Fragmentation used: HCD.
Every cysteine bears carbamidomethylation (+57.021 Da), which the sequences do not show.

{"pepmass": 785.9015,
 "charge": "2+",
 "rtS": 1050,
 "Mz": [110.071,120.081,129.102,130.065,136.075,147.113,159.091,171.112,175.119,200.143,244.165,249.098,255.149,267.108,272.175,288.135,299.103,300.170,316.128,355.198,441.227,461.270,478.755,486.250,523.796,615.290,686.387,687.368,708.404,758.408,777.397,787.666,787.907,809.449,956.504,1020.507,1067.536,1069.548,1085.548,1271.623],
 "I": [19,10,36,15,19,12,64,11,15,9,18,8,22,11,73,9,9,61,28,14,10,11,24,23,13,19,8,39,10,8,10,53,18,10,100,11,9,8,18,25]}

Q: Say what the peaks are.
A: 159.091 = Imm-W | 272.175 = a2+ | 288.135 = internal WE-CO | 300.170 = b2+ | 316.128 = internal WE | 355.198 = internal PEK | 461.270 = y4+ | 478.755 = y9++ | 486.250 = b3+ | 615.290 = b4+ | 687.368 = y6+ | 758.408 = y7+ | 956.504 = y9+ | 1067.536 = y10-H2O+ | 1085.548 = y10+ | 1271.623 = y11+

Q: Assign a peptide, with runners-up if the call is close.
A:
1. WLWEPTAPEKGKE, probability 99%

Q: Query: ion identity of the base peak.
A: m/z 956.504 corresponds to y9+, i.e. the last 9 residues (PTAPEKGKE), charge 1+.